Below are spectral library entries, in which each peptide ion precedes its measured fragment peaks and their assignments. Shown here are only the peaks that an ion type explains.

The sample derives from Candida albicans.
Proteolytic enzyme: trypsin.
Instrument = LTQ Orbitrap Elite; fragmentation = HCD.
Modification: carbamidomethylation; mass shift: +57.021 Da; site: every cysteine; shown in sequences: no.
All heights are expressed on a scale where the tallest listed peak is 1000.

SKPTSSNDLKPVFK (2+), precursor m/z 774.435
129.103[1000] (y1-H2O)
666.865[590] (y12++)
490.305[308] (y4)
1332.725[202] (y12)
376.221[183] (y3-NH3)
216.135[181] (b2)
147.113[171] (y1)
294.182[171] (y2)
199.109[108] (b2-NH3)
1134.625[82] (y10)
197.129[79] (internal PV)
1235.671[75] (y11)
602.246[71] (internal PTSSND)
130.087[65] (y1-NH3)
567.813[62] (y10++)
658.355[56] (y12-NH3++)
1058.553[52] (b10)
657.857[50] (y12-H2O++)
120.082[47] (Imm-F)
198.123[47] (b2-H2O)
1047.581[46] (y9)
169.134[46] (internal PV-CO)
731.479[45] (y6)
618.841[44] (b12-H2O++)
618.399[43] (y5)
286.140[43] (internal PTS)
344.197[37] (internal PVF)
Confidence: fairly confident

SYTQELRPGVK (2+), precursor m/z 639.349
223.109[1000] (a2)
136.076[483] (Imm-Y)
1027.595[358] (y9)
251.104[284] (b2)
798.488[283] (y7)
926.546[247] (y8)
669.445[212] (y6)
400.258[206] (y4)
514.301[191] (y9++)
147.114[161] (y1)
129.103[151] (y1-H2O)
130.087[115] (y1-NH3)
230.115[108] (internal TQ)
556.359[100] (y5)
237.124[96] (internal YT-CO)
878.441[95] (b7)
909.524[65] (y8-NH3)
630.849[59] (parent-H2O++ M+1)
630.345[57] (parent-H2O++)
265.119[55] (internal YT)
352.152[52] (b3)
101.072[51] (Imm-Q)
334.141[47] (b3-H2O)
455.267[47] (y8-NH3++)
359.158[46] (internal TQE)
595.834[43] (y10++)
463.779[40] (y8++)
1010.575[39] (y9-NH3)
454.771[39] (y8-H2O++)
254.151[38] (internal PGV)
155.082[36] (internal PG)
780.482[35] (y7-H2O)
505.797[35] (y9-H2O++ M+1)
247.109[35] (internal YT-H2O)
505.296[34] (y9-H2O++)
1103.595[33] (a10)
212.104[32] (internal TQ-H2O)
781.469[31] (y7-NH3)
258.110[29] (internal QE)
246.183[28] (y2)
1131.587[28] (b10)
Confidence: confident

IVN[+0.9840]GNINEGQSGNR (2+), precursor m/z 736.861
1260.565[1000] (y12)
185.166[968] (a2)
861.386[964] (y8)
618.301[514] (y6)
287.100[315] (internal N[+0.9840]GN)
747.337[296] (y7)
1243.527[280] (y12-NH3)
175.120[255] (y1)
213.160[245] (b2)
974.473[228] (y9)
1145.526[202] (y11)
400.185[192] (internal N[+0.9840]GNI)
433.215[182] (y4)
300.194[160] (a3)
680.823[157] (y13++ M+1)
346.185[138] (y3)
101.072[138] (Imm-Q)
680.317[128] (y13++)
844.353[114] (y8-NH3)
671.797[108] (y13-NH3++)
561.275[101] (y5)
729.330[97] (y7-H2O)
1088.514[94] (y10)
482.233[93] (b5-NH3)
728.352[91] (parent-NH3++)
172.073[85] (internal GN)
173.056[83] (internal N[+0.9840]G)
Confidence: confident